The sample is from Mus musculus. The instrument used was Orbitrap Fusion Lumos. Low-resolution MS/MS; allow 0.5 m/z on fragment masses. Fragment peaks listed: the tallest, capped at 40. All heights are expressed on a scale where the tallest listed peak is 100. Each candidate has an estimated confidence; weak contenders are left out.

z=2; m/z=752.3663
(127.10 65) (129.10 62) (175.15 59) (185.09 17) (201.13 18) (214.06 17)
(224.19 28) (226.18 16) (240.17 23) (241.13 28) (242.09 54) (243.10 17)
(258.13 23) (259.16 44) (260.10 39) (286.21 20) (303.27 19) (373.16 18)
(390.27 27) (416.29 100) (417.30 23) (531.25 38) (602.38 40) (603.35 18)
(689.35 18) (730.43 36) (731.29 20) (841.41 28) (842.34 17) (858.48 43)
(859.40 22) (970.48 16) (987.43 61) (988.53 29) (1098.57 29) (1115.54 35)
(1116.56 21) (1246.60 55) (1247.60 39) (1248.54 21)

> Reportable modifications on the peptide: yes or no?
Yes. Modification entry: acetylation on K2.

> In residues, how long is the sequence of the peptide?
The peptide has 12 residues.

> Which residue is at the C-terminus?
Arginine, written R.

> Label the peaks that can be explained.
mz,ion
175.15,y1 +R
303.27,y2 +Q
416.29,y3 +L
531.25,y4 +D
602.38,y5 +A
730.43,y6 +Q
858.48,y7 +Q
987.43,y8 +E
1115.54,y9 +Q
1246.60,y10 +M
258.13,b2 +SK(ac)
286.21,y2-NH3
841.41,y7-NH3
970.48,y8-NH3
1098.57,y9-NH3
240.17,b2-H2O
241.13,b2-NH3
417.30,y3 M+1
603.35,y5 M+1
731.29,y6 M+1
842.34,y7-NH3 M+1
859.40,y7 M+1
988.53,y8 M+1
1116.56,y9 M+1
1247.60,y10 M+1

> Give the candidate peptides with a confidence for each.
{"SK(ac)MQEQQADLQR": 0.85, "(ac)-SKMQEQQADLQR": 0.10}

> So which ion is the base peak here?
That peak, m/z 416.29, is y3: the last 3 residues (LQR), charge 1+.

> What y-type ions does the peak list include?
y1, y2, y3, y4, y5, y6, y7, y8, y9 and y10.

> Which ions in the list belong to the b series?
b2.